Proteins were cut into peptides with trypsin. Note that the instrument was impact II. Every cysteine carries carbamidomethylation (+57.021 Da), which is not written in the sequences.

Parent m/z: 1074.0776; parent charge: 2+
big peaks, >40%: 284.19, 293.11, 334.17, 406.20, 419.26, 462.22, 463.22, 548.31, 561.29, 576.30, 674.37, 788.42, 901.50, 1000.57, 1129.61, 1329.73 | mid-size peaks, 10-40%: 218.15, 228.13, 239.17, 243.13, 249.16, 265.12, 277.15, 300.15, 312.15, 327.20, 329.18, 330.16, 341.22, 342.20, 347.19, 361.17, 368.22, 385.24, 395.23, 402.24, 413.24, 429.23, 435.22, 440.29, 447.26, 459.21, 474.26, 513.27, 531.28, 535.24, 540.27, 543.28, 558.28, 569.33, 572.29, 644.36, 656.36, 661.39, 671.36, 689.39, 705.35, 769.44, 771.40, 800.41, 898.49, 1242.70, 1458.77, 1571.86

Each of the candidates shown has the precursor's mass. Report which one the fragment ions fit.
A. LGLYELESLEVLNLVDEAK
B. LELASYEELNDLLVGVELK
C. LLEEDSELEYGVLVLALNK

LGLYELESLEVLNLVDEAK, labeled A. The counts of b and y ions that match are 17 for A, 1 for B and 0 for C.

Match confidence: 0.99
Identified fragments: y2 +AK at 218.15, y3 +E at 347.19, y4 +D at 462.22, y5 +V at 561.29, y6 +L at 674.37, y7 +N at 788.42, y8 +L at 901.50, y9 +V at 1000.57, y10 +E at 1129.61, y11 +L at 1242.70, y12 +S at 1329.73, y13 +E at 1458.77, y14 +L at 1571.86, b3 +LGL at 284.19, b4 +Y at 447.26, b5 +E at 576.30, b6 +L at 689.39, y3-18 at 329.18, y3-17 at 330.16, y5-18 at 543.28, y6-18 at 656.36, y7-17 at 771.40, b5-18 at 558.28, b7-18 at 800.41, a4 at 419.26, a5 at 548.31, a6 at 661.39, internal YE-28 at 265.12, internal LY at 277.15, internal YE at 293.11, internal VLN at 327.20, internal GLY at 334.17, internal LNL at 341.22, internal LEV at 342.20, internal LYE at 406.20, internal SLEV at 429.23, internal VLNL at 440.29, internal ELES at 459.21, internal GLYE at 463.22, internal YELE at 535.24